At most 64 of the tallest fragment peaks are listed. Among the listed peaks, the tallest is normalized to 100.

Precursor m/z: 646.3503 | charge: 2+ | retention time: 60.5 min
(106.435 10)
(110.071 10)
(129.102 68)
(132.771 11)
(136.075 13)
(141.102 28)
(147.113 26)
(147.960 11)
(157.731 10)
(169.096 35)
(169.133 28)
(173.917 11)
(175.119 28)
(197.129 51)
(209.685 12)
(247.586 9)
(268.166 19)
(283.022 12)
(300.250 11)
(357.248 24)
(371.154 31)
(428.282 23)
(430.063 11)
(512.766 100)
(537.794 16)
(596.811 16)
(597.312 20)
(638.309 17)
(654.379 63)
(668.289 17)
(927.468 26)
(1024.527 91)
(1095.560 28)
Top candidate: VPAPTGDPEAPLK [99%]
Mods: none
Elemental formula: C58H94N14O19
Calculated monoisotopic mass: 1290.6820 Da
Bond coverage: 8 of 12
Species: Bacillus atrophaeus
Measured neutral mass: 1290.686 Da
Residues whose order the peaks leave open: T5-D7, P8-E9, P11-L12
Fragment matches:
147.113	y1
357.248	y3
428.282	y4
654.379	y6
927.468	y9
1024.527	y10
512.766	y10++
1095.560	y11
596.811	y12++
197.129	b2
268.166	b3
638.309	b7
129.102	y1-H2O
169.133	a2
141.102	PA-CO internal
169.096	PA internal
371.154	PTGD internal
597.312	y12++ isotope

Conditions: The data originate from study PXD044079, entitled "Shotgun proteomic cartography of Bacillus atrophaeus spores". The material is from Bacillus atrophaeus ATCC 9372. Proteolysis was carried out with trypsin. Instrument of acquisition: Q Exactive HF.